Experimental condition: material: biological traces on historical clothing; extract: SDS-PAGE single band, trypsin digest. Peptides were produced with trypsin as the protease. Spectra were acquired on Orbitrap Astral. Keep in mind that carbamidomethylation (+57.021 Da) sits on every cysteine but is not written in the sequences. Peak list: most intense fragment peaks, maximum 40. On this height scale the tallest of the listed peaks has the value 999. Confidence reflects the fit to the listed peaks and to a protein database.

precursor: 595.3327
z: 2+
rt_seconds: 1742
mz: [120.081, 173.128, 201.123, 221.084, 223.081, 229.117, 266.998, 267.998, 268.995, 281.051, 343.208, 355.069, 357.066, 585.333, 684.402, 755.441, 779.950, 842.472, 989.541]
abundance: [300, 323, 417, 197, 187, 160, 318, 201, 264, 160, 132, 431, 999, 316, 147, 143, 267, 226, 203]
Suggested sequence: SLFSAVELAPR
Confidence: very high, 99%
Mods: none
Chemical formula: C54H88N14O16
Precursor mass error: +0.5 ppm
Intensity explained: 44%
Cleavages seen: 6 of 10
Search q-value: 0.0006
Neutral mass: 1188.651 Da
Stretches of unproven order: S1-L2, E7-L8, A9-R11
Annotated peaks: 201.12 [b2]; 173.13 [a2]; 585.33 [y5]; 120.08 [F immonium]; 842.47 [y8]; 989.54 [y9]; 229.12 [int(VE)]; 684.40 [y6]; 755.44 [y7]; 343.21 [y3]